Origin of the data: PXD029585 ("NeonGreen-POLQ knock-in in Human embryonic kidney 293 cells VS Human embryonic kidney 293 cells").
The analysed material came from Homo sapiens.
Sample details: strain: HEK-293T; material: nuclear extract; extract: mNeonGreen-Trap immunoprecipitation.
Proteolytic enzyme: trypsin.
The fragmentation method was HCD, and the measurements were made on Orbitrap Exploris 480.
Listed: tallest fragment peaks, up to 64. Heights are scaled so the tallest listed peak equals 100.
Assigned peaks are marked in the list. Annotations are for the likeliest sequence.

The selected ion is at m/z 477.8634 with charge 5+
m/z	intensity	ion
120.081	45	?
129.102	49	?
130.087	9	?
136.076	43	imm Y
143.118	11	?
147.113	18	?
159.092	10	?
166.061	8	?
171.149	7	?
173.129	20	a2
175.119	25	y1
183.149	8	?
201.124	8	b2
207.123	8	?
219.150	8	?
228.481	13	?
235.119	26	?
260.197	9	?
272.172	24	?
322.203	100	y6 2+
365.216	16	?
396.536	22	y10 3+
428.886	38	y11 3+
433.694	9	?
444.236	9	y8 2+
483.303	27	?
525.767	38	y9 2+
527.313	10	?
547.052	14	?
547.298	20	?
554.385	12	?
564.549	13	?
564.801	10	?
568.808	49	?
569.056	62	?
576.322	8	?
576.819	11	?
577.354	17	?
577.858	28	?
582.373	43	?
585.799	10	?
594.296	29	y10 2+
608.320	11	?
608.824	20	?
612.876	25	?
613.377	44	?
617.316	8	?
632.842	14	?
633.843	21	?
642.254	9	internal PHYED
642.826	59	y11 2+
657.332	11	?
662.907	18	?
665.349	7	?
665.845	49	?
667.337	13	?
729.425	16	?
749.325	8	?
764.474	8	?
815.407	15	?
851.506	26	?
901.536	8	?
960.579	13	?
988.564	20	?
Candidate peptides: {"LSALRPIVNHPHYEDAGLRAR": "probable, 90%"}
Mods: none | Chemical formula: C105H169N35O29 | Monoisotopic mass: 2384.2825 Da | Mass error: -0.8 ppm | Bond coverage: 7 of 20 | Protein: Protein C-mannosyl-transferase DPY19L1 (DPY19L1, Q2PZI1) | Residues whose order the peaks leave open: L1-S2, A3-H10, E14-D15, A16-A20